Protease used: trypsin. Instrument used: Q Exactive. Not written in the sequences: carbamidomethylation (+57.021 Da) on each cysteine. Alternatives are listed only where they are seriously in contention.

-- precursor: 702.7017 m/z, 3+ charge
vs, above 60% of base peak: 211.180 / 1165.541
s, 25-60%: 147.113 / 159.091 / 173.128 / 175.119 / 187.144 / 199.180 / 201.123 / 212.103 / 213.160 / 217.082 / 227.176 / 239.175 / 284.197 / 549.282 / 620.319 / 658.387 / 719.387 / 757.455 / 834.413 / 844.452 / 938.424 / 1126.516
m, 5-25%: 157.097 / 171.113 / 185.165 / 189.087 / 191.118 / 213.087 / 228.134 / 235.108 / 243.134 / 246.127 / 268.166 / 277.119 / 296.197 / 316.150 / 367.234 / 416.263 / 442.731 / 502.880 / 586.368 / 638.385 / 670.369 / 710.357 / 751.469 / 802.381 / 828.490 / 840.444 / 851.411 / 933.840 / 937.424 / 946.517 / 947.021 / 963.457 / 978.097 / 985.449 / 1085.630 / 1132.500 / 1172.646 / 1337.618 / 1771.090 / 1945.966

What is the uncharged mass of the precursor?
(m/z − 1.00728) × 3 = 2105.083 Da.

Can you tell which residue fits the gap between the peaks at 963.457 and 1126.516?
That is a gap of 163.059, so it matches tyrosine (Y) (residue mass 163.063).

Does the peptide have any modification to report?
The answer is no.

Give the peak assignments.
175.119 y1 +R
549.282 y4 +TCL
620.319 y5 +A
719.387 y6 +V
834.413 y7 +D
963.457 y8 +E
1126.516 y9 +Y
1337.618 y11 +PN
227.176 b2 +LL
284.197 b3 +G
638.385 b7-H2O
751.469 b8-H2O
199.180 a2

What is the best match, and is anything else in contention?
LLGLSATLPNYEDVATCLR
Match probability: 99%

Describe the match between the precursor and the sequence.
Calc. m/z 702.7015, error +0.3 ppm.

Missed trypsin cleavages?
Zero.